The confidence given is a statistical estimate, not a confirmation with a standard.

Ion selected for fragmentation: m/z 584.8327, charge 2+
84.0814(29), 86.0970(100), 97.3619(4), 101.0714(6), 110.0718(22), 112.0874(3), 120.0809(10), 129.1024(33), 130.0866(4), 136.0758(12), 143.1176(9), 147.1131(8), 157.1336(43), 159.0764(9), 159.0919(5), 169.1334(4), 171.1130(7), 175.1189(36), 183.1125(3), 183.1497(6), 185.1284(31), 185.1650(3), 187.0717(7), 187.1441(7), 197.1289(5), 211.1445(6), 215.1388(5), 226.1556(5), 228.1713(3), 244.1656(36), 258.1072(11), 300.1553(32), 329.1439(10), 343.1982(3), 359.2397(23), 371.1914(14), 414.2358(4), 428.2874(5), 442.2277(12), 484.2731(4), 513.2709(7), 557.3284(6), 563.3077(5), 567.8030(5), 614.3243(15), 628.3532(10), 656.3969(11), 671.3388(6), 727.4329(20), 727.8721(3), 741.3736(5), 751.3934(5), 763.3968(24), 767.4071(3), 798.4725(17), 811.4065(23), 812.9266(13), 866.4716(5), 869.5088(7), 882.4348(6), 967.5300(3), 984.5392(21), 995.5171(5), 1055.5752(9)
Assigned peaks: 84.0814 [immonium K-NH3]; 86.0970 [immonium L/I]; 129.1024 [y1-H2O]; 130.0866 [y1-NH3]; 143.1176 [int. AV-CO]; 147.1131 [y1]; 157.1336 [a2]; 159.0764 [int. AD-CO]; 171.1130 [int. AV]; 183.1497 [int. LP-CO]; 185.1284 [b2]; 187.0717 [int. AD]; 211.1445 [int. LP]; 226.1556 [y2-H2O]; 244.1656 [y2]; 258.1072 [int. ADA]; 300.1553 [b3]; 329.1439 [int. ADAA]; 343.1982 [a4]; 371.1914 [b4]; 414.2358 [a5]; 428.2874 [y4]; 442.2277 [b5]; 513.2709 [b6]; 557.3284 [y5]; 656.3969 [y6]; 727.4329 [y7]; 741.3736 [b8]; 798.4725 [y8]; 869.5088 [y9]; 984.5392 [y10]; 1055.5752 [y11]
Match: LADAAAVEALPK [almost certain]
Modifications: none; Share of listed intensity explained: 65%; Bond coverage: 10 of 11; Protein match: 3-oxoacyl-[acyl-carrier-protein] reductase (Pden_1769, A1B2X2); Location: 61-72; Organism: Paracoccus denitrificans; Neutral mass: 1167.651 Da; Specificity: one end was not made by the enzyme

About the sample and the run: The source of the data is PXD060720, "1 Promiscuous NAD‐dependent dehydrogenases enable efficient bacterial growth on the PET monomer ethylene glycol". Taxonomy: Paracoccus denitrificans SD1. Sample details: material: cells. Protease: trypsin. Acquired on Orbitrap Exploris 480 with HCD.